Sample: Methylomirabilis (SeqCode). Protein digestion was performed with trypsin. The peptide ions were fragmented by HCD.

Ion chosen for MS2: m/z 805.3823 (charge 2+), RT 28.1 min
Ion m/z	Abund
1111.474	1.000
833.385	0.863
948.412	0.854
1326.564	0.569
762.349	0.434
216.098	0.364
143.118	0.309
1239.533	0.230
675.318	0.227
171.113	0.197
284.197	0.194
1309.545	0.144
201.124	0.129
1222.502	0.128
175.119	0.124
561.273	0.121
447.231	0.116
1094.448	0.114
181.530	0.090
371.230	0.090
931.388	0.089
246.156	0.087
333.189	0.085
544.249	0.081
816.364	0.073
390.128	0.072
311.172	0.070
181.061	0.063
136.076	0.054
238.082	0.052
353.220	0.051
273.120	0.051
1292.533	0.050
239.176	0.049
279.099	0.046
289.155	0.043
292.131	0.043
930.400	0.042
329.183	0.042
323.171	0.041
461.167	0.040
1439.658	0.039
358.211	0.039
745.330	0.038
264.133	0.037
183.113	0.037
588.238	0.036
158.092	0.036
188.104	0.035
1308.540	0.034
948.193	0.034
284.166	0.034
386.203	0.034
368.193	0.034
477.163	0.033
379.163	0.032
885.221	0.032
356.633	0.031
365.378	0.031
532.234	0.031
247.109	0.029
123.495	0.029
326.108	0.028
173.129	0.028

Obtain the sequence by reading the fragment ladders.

The precursor ion at m/z 805.3823 carries charge 2+, so its neutral mass is 1608.750 Da.

y-ion series, C-terminus onward, starting at 19.018 (water plus a proton):
y1 175.119: +156.101 = R
y2 246.156: +71.037 = A
y3 333.189: +87.033 = S
y4 447.231: +114.042 = N
y5 561.273: +114.042 = N
y6 675.318: +114.045 = N
y7 762.349: +87.031 = S
y8 833.385: +71.036 = A
y9 948.412: +115.027 = D
y10 1111.474: +163.062 = Y
y11 1239.533: +128.059 = Q
y12 1326.564: +87.031 = S
y13 1439.658: +113.094 = L/I
From the final y ion to the whole peptide (MH+): 170.10 = perhaps A + V, or G + L/I (order unknown)

b ions read from the N-terminal end; the starting point is a proton (1.007):
b2 171.113: +170.106 = perhaps A + V, or G + L/I (order unknown)
b3 284.197: +113.084 = L/I
b4 371.230: +87.033 = S

The steps fix (170.106 Da)LSQYDASNNNSAR, where a mass stands for residues that they leave open. L = Leu or Ile.

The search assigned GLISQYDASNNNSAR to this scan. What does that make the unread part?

170.106: GL, 170.106 by calculation
Whole peptide: calculated 1608.749 Da, measured 1608.750.

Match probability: 99%
Peak annotations: 136.08 = immonium Y; 143.12 = a2; 158.09 = y1-NH3; 171.11 = b2; 173.13 = internal IS-CO; 175.12 = y1; 183.11 = internal IS-H2O; 188.10 = internal SQ-CO; 201.12 = internal IS; 216.10 = internal SQ; 246.16 = y2; 264.13 = internal QY-CO; 273.12 = internal ASN; 279.10 = internal YD; 284.20 = b3; 292.13 = internal QY; 311.17 = internal ISQ-H2O; 329.18 = internal ISQ; 333.19 = y3; 353.22 = b4-H2O; 371.23 = b4; 379.16 = internal SQY; 447.23 = y4; 544.25 = y5-NH3; 561.27 = y5; 675.32 = y6; 745.33 = y7-NH3; 762.35 = y7; 816.36 = y8-NH3; 833.39 = y8; 930.40 = y9-H2O; 931.39 = y9-NH3; 948.41 = y9; 1094.45 = y10-NH3; 1111.47 = y10; 1222.50 = y11-NH3; 1239.53 = y11; 1309.55 = y12-NH3; 1326.56 = y12; 1439.66 = y13